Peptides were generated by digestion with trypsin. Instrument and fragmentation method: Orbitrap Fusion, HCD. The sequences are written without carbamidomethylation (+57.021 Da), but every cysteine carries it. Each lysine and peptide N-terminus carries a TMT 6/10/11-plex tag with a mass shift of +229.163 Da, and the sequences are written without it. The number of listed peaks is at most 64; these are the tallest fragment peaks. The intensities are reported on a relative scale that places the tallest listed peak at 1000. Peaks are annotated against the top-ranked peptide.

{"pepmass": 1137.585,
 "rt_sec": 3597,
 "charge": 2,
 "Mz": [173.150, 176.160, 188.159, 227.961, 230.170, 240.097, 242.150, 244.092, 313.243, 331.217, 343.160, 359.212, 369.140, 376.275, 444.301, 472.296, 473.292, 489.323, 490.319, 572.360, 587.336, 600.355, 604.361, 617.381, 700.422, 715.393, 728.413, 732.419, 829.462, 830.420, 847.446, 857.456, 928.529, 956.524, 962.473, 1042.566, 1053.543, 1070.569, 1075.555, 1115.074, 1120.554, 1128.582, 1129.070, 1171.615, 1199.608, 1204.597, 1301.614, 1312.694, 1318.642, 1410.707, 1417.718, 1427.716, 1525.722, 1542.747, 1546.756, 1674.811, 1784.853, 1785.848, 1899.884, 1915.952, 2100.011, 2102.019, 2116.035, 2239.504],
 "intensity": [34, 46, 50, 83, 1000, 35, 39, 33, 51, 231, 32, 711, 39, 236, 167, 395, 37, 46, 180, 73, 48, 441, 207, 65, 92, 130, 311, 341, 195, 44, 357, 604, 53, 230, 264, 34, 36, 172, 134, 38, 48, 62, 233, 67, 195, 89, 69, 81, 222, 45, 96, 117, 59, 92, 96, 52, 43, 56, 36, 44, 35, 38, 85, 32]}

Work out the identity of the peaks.
230.170 is whole tag | 242.150 is internal IQ | 244.092 is internal NE | 331.217 is a1+ | 343.160 is internal EVN | 359.212 is b1+ | 376.275 is y1+ | 444.301 is a2+ | 472.296 is b2+ | 473.292 is y2-NH3+ | 490.319 is y2+ | 572.360 is a3+ | 587.336 is y3-NH3+ | 600.355 is b3+ | 604.361 is y3+ | 700.422 is a4+ | 715.393 is y4-NH3+ | 728.413 is b4+ | 732.419 is y4+ | 829.462 is a5+ | 830.420 is y5-NH3+ | 847.446 is y5+ | 857.456 is b5+ | 928.529 is a6+ | 956.524 is b6+ | 962.473 is y6+ | 1042.566 is a7+ | 1053.543 is b7-NH3+ | 1070.569 is b7+ | 1075.555 is y7+ | 1128.582 is p-H2O++ | 1129.070 is p-NH3++ | 1171.615 is a8+ | 1199.608 is b8+ | 1204.597 is y8+ | 1301.614 is y9-NH3+ | 1312.694 is b9+ | 1318.642 is y9+ | 1417.718 is y10+ | 1427.716 is b10+ | 1525.722 is b11-NH3+ | 1542.747 is b11+ | 1546.756 is y11+ | 1674.811 is y12+ | 1784.853 is b13+ | 1785.848 is y13-NH3+ | 1915.952 is y14+

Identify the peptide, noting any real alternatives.
1. EIQQEVNEIDDQNNK [99%]